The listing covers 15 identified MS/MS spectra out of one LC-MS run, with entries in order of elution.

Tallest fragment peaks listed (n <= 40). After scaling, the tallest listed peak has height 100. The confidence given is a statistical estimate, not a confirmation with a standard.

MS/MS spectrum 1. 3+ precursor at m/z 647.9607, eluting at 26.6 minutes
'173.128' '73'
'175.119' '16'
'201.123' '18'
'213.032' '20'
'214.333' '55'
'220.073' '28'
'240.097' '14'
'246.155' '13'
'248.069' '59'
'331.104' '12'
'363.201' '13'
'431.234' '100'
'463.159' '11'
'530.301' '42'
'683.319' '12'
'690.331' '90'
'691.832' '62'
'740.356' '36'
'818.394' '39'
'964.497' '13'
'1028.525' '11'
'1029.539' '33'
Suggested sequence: SC(cam)TNPPPANGGAQC(cam)VGQAR
Est. probability: 0.99
Next best: -
Modified residues: carbamidomethylation on C2 and carbamidomethylation on C14; Precursor error: +1.1 ppm; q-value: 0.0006
Annotation:
431.234 → y4
690.331 → y6
691.832 → y14²⁺
248.069 → b2
530.301 → y5
818.394 → y7
740.356 → y15²⁺
220.073 → a2
175.119 → y1
363.201 → int(PPPA)
246.155 → y2
683.319 → y14-NH3²⁺
331.104 → b3-H2O
463.159 → b4

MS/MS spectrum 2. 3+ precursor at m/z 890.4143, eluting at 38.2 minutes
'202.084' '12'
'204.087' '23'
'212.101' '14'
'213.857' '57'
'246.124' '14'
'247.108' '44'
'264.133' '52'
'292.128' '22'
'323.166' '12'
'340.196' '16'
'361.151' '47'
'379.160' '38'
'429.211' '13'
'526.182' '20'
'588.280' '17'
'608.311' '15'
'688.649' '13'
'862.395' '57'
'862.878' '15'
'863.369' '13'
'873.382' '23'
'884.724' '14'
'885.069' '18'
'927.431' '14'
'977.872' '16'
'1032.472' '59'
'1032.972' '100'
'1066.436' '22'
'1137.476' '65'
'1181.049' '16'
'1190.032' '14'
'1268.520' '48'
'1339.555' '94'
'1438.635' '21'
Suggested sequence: QYSINPNKANTVAMAC(cam)ERGEQC(cam)K
Est. probability: 0.90
Next best: -
Modified residues: carbamidomethylation on C16 and carbamidomethylation on C22; Precursor error: +2.1 ppm; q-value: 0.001
Annotation:
1032.972 → y18²⁺ M+1
1339.555 → y11
1137.476 → y9
1032.472 → y18²⁺
264.133 → a2
1268.520 → y10
361.151 → b3-H2O
379.160 → b3
292.128 → b2
1066.436 → y8
588.280 → b5-H2O
340.196 → int(PNK)
1181.049 → y21-NH3²⁺
862.878 → y15²⁺
212.101 → int(NP)

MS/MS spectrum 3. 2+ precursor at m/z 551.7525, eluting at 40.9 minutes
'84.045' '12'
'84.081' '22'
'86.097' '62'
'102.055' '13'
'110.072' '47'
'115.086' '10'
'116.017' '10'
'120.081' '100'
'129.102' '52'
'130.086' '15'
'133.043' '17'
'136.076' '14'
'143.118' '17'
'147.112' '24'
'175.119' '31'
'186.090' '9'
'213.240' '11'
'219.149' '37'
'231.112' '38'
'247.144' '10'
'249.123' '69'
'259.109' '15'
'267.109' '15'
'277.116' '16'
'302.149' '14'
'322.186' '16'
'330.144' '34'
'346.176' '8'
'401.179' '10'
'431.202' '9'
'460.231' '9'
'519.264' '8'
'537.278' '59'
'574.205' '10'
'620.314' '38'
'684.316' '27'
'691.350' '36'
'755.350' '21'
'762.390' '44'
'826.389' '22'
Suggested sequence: EFAAM(ox)SQFR
Est. probability: 0.99
Next best: -
Modified residues: oxidation on M5; Precursor error: -0.8 ppm; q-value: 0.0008
Annotation:
120.081 → immonium F
249.123 → a2
537.278 → y4
762.390 → y7-CH4SO
620.314 → y5-CH4SO
691.350 → y6-CH4SO
330.144 → b3-H2O
175.119 → y1
684.316 → y5
826.389 → y7
755.350 → y6
277.116 → b2
322.186 → y2
259.109 → b2-H2O
102.055 → a1
84.045 → immonium E-H2O
401.179 → b4-H2O
519.264 → y4-H2O

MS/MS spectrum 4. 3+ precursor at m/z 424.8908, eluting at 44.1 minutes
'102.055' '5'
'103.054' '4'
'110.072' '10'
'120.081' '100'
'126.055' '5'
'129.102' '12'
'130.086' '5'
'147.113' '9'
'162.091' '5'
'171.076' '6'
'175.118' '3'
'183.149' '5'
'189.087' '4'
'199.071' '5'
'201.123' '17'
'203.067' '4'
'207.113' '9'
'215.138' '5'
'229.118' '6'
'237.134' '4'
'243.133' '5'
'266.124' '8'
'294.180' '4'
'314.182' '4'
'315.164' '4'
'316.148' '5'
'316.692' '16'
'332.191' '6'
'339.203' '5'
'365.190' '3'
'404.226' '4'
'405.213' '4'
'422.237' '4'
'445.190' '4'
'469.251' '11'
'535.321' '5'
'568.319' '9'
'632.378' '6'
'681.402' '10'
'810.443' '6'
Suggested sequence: FSDLEIVHQGK
Est. probability: 0.99
Next best: -
Modified residues: none; Precursor error: -0.3 ppm; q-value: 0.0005
Annotation:
120.081 → immonium F
201.123 → int(DL-CO)
129.102 → y1-H2O
469.251 → y4
681.402 → y6
110.072 → immonium H
207.113 → a2
568.319 → y5
147.113 → y1
266.124 → int(HQ)
332.191 → y3
810.443 → y7
229.118 → int(DL)
243.133 → int(LE)
316.148 → int(SDL)
130.086 → y1-NH3
215.138 → int(LE-CO)
102.055 → immonium E
203.067 → int(SD)
314.182 → y3-H2O
445.190 → int(SDLE)
315.164 → y3-NH3
237.134 → int(VH)
365.190 → int(VHQ)

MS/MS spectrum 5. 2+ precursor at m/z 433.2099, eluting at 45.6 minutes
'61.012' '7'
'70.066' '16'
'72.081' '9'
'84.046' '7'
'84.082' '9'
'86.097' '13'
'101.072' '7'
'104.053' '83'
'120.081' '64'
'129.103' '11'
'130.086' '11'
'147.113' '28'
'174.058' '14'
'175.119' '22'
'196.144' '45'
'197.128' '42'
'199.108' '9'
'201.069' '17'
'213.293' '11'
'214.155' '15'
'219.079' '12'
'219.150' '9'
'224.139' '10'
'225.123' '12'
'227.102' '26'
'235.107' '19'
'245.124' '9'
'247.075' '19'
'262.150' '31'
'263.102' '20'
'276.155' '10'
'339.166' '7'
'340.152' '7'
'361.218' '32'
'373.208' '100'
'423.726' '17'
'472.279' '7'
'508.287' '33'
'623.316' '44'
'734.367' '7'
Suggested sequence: MDFVPEK
Est. probability: 0.99
Next best: -
Modified residues: none; Precursor error: +0.1 ppm; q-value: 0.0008
Annotation:
373.208 → y3
104.053 → immonium M
120.081 → immonium F
197.128 → int(VP)
147.113 → y1
227.102 → int(PE)
263.102 → int(DF)
235.107 → int(DF-CO)
247.075 → b2
70.066 → immonium P
219.079 → a2
130.086 → y1-NH3
129.103 → y1-H2O
276.155 → y2
72.081 → immonium V
199.108 → int(PE-CO)
84.082 → immonium K-NH3
472.279 → y4
84.046 → immonium E-H2O
734.367 → y6

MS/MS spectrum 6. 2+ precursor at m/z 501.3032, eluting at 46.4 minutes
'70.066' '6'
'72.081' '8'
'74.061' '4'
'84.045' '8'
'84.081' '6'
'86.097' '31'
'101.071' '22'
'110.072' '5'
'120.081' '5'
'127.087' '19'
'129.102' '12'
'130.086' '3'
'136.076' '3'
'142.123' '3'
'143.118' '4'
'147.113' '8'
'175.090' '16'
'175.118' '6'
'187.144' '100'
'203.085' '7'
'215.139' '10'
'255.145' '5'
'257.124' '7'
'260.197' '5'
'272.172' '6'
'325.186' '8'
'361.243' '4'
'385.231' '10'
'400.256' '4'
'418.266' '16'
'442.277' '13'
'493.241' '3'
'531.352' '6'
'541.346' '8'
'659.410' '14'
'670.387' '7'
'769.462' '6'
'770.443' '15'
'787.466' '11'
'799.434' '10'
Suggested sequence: TIQGAIGTLK
Est. probability: 0.99
Next best: -
Modified residues: none; Precursor error: +0.2 ppm; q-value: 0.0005
Annotation:
187.144 → a2
86.097 → immonium L/I
101.071 → immonium Q
418.266 → y4
770.443 → y8-NH3
659.410 → y7
129.102 → y1-H2O
787.466 → y8
385.231 → y8-H2O²⁺
215.139 → b2
147.113 → y1
84.045 → immonium Q-NH3
325.186 → b3-H2O
257.124 → int(QGA)
531.352 → y5
84.081 → immonium K-NH3
769.462 → y8-H2O
260.197 → y2
400.256 → y4-H2O
361.243 → y3
74.061 → a1
130.086 → y1-NH3

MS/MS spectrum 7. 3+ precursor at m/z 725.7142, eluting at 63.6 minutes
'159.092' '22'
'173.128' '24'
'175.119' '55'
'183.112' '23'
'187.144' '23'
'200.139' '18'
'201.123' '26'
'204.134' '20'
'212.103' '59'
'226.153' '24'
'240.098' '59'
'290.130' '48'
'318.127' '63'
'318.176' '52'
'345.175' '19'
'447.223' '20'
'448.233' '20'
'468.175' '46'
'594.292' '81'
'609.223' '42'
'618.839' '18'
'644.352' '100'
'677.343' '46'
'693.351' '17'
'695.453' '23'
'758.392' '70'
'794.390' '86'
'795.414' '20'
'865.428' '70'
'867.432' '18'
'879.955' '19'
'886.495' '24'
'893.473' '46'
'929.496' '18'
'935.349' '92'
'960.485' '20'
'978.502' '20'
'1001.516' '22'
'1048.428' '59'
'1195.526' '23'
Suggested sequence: EQGTGDPKKDLLVTVFENGK
Est. probability: 0.90
Next best: -
Modified residues: none; Precursor error: -0.5 ppm; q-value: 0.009
Annotation:
794.390 → y7
594.292 → y5
240.098 → b2-H2O
318.176 → y3
893.473 → y8
447.223 → y4
204.134 → y2
929.496 → b17²⁺
693.351 → y6

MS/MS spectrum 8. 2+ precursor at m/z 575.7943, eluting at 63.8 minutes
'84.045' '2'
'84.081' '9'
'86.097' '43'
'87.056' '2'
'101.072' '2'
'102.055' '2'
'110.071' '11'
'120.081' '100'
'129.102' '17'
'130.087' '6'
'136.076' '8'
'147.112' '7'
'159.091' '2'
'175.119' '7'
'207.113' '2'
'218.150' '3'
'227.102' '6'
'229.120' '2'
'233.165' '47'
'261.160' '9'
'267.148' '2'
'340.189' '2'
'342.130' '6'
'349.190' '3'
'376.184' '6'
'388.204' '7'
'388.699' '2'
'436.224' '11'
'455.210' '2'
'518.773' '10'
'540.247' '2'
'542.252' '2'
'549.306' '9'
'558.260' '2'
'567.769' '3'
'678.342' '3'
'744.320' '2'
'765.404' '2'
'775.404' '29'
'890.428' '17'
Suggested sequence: FLDPELSMAK
Est. probability: 0.99
Next best: -
Modified residues: none; Precursor error: +0.0 ppm; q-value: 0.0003
Annotation:
120.081 → immonium F
233.165 → a2
86.097 → immonium L/I
775.404 → y7
129.102 → y1-H2O
890.428 → y8
436.224 → y4
84.081 → immonium K-NH3
261.160 → b2
549.306 → y5
147.112 → y1
388.204 → y7²⁺
130.087 → y1-NH3
227.102 → int(PE)
342.130 → int(DPE)
376.184 → b3
678.342 → y6
349.190 → y3
218.150 → y2
102.055 → immonium E
455.210 → int(LDPE)
340.189 → int(PEL)
84.045 → immonium E-H2O
558.260 → int(PELSM)
229.120 → int(LD)

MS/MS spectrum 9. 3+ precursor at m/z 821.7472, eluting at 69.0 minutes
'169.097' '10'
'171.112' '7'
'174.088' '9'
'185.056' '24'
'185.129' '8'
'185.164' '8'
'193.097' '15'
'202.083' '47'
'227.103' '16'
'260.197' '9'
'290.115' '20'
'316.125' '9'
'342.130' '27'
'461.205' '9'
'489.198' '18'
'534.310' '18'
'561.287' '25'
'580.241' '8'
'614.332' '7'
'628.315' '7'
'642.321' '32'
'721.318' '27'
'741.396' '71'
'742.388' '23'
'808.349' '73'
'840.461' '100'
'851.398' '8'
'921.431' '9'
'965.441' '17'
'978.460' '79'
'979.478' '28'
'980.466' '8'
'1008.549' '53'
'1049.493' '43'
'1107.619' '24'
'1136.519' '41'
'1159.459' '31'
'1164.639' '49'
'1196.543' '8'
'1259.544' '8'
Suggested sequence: VLEYHVVPAVGYSAGLSC(cam)GDELK
Est. probability: 0.99
Next best: -
Modified residues: carbamidomethylation on C18; Precursor error: +1.9 ppm; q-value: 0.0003
Annotation:
840.461 → b7
978.460 → y9
808.349 → y7
741.396 → b6
1008.549 → b9
1164.639 → b11
1049.493 → y10
1136.519 → y11
642.321 → b5
721.318 → y6
561.287 → y5
1107.619 → b10
169.097 → int(PA)
260.197 → y2
921.431 → y8
185.164 → a2
171.112 → int(AV)
614.332 → a5

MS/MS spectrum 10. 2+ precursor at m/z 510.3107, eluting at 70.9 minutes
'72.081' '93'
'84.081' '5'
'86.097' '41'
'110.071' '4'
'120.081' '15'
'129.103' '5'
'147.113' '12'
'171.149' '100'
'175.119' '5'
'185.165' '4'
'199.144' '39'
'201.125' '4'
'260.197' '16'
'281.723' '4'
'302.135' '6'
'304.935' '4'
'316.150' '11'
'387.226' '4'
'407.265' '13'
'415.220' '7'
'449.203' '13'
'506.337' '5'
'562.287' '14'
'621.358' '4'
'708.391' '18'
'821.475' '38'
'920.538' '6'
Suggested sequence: VVLSDVFIK
Est. probability: 0.99
Next best: -
Modified residues: none; Precursor error: +0.6 ppm; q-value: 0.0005
Annotation:
171.149 → a2
72.081 → immonium V
86.097 → immonium L/I
199.144 → b2
821.475 → y7
708.391 → y6
260.197 → y2
120.081 → immonium F
407.265 → y3
449.203 → int(SDVF)
147.113 → y1
316.150 → int(LSD)
415.220 → int(VLSD)
302.135 → int(SDV)
920.538 → y8
506.337 → y4
129.103 → y1-H2O
84.081 → immonium K-NH3
621.358 → y5
201.125 → int(LS)

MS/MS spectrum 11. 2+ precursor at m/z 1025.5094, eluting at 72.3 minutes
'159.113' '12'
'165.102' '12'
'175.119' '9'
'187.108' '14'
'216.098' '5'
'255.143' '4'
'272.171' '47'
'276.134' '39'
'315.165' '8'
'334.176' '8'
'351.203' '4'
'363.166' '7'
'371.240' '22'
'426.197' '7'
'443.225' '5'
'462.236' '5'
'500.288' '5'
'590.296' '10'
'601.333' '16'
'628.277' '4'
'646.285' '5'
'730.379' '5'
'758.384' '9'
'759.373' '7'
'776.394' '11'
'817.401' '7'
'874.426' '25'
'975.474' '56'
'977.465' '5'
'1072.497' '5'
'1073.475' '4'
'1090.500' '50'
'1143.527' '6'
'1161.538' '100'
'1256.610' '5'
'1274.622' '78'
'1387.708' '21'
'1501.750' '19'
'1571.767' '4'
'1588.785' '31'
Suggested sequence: SVFQSNLLADTGSETEVPR
Est. probability: 0.99
Next best: -
Modified residues: none; Precursor error: +1.4 ppm; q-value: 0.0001
Annotation:
1161.538 → y11
1274.622 → y12
975.474 → y9
1090.500 → y10
272.171 → y2
276.134 → int(FQ)
1588.785 → y15
874.426 → y8
371.240 → y3
1387.708 → y13
1501.750 → y14
601.333 → y5
187.108 → b2
159.113 → a2
776.394 → b7
758.384 → b7-H2O
175.119 → y1
315.165 → int(SNL)
334.176 → b3
363.166 → int(FQS)
759.373 → b7-NH3
817.401 → y7
1143.527 → y11-H2O
1256.610 → y12-H2O
730.379 → y6
1072.497 → y10-H2O
646.285 → b6-NH3
500.288 → y4
216.098 → int(QS)
462.236 → b4
443.225 → int(QSNL)
1073.475 → y10-NH3
255.143 → y2-NH3
1571.767 → y15-NH3

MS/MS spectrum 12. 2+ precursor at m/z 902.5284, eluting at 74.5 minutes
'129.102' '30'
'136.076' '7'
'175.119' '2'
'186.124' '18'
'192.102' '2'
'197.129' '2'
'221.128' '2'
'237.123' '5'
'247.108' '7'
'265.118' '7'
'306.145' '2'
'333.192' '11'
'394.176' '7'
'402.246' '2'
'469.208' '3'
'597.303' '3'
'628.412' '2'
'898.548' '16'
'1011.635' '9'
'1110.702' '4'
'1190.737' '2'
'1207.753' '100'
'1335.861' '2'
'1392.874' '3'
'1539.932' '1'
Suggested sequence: YTFGKPVIGNVLLQVR
Est. probability: 0.99
Next best: -
Modified residues: none; Precursor error: +0.9 ppm; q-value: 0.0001
Annotation:
1207.753 → y11
186.124 → int(GK)
898.548 → y8
333.192 → int(FGK)
1011.635 → y9
136.076 → immonium Y
247.108 → b2-H2O
394.176 → b3-H2O
265.118 → b2
237.123 → a2
1110.702 → y10
469.208 → b4
1392.874 → y13
597.303 → b5
197.129 → int(PV)
1190.737 → y11-NH3
175.119 → y1
306.145 → int(TFG)
402.246 → y3
628.412 → y5
1539.932 → y14

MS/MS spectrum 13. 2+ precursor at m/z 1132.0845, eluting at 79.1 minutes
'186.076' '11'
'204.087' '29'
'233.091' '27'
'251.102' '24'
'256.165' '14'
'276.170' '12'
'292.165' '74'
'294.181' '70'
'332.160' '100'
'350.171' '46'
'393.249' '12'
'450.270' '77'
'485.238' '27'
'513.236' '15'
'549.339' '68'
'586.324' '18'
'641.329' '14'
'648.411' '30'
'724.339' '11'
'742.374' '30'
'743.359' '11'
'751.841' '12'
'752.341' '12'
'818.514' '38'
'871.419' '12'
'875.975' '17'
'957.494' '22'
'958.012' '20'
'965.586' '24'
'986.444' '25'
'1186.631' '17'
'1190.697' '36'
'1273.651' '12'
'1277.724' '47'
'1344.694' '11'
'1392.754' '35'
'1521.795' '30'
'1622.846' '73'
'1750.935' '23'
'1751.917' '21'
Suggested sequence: YSVYKTEDSGPAFGLVVGVFK
Est. probability: 0.99
Next best: -
Modified residues: none; Precursor error: -1.2 ppm; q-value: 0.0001
Annotation:
332.160 → b3-H2O
450.270 → y4
292.165 → int(YK)
1622.846 → y16
294.181 → y2
549.339 → y5
1277.724 → y13
350.171 → b3
818.514 → y8
1190.697 → y12
1392.754 → y14
742.374 → b6
648.411 → y6
1521.795 → y15
485.238 → a4
233.091 → b2-H2O
986.444 → b8
251.102 → b2
965.586 → y9
1750.935 → y17
957.494 → y18²⁺
875.975 → y17²⁺
513.236 → b4
256.165 → int(VVG)
641.329 → b5
752.341 → b14²⁺ M+1
751.841 → b14²⁺
393.249 → y3
871.419 → b7
276.170 → y2-H2O

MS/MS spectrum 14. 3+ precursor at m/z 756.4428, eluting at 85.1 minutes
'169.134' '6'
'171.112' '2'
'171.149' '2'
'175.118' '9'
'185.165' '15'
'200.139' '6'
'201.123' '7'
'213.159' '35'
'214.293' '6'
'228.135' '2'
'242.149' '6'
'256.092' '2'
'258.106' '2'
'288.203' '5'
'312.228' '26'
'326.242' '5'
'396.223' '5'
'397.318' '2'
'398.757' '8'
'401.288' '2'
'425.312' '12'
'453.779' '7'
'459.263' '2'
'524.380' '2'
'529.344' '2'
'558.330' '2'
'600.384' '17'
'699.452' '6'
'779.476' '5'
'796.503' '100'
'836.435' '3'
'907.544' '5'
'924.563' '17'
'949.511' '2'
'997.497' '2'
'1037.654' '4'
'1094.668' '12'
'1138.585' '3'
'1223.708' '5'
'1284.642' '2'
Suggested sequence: VLVLVTYGAQEGLQPVAQILR
Est. probability: 0.99
Next best: -
Modified residues: none; Precursor error: +0.7 ppm; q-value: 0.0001
Annotation:
796.503 → y7
213.159 → b2
312.228 → b3
600.384 → y5
924.563 → y8
185.165 → a2
425.312 → b4
1094.668 → y10
175.118 → y1
398.757 → y7²⁺
201.123 → int(VT)
242.149 → int(LQ)
699.452 → y6
288.203 → y2
1223.708 → y11
779.476 → y7-NH3
396.223 → int(GLQP)
907.544 → y8-NH3
326.242 → int(LVL)
1037.654 → y9
258.106 → int(QE)
397.318 → a4
524.380 → b5
401.288 → y3
171.112 → int(GL)
529.344 → y4

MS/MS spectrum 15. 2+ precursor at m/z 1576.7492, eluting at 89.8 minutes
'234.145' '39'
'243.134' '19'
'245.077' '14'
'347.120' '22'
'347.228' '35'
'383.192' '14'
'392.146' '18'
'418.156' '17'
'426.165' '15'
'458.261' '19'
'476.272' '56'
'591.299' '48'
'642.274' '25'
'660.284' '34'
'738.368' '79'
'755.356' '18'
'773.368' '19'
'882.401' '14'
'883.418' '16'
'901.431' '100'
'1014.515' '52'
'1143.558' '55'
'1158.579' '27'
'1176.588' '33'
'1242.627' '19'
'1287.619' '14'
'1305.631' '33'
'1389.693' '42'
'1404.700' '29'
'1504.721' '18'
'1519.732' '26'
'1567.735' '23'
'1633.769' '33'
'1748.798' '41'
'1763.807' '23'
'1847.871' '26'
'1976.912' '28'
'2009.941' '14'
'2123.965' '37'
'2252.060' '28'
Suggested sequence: ELASSGDIQKFEVDEDFVELYFDELSK
Est. probability: 0.99
Next best: -
Modified residues: none; Precursor error: +2.4 ppm; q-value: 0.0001
Annotation:
901.431 → b9
738.368 → y6
476.272 → y4
1143.558 → y9
1014.515 → y8
591.299 → y5
1389.693 → y11
1748.798 → y14
234.145 → y2
2123.965 → y17
347.228 → y3
660.284 → b7
1305.631 → b12
1633.769 → y13
1176.588 → b11
1404.700 → b13
1976.912 → y16
2252.060 → b20
1158.579 → b11-H2O
1847.871 → y15
1519.732 → b14
642.274 → b7-H2O
1763.807 → b16
1567.735 → precursor-H2O²⁺
347.120 → int(SSGD)
1242.627 → y10
773.368 → b8
243.134 → b2
458.261 → y4-H2O
1504.721 → y12
755.356 → b8-H2O
392.146 → int(EDF)
883.418 → b9-H2O
426.165 → int(YFD)
245.077 → int(DE)
383.192 → b4-H2O
2009.941 → b18
1287.619 → b12-H2O
882.401 → b16²⁺

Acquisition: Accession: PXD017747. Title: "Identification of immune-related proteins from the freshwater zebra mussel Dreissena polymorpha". In terms of species, the sample is from Dreissena polymorpha. The sample was digested using trypsin. MS used: Q Exactive HF.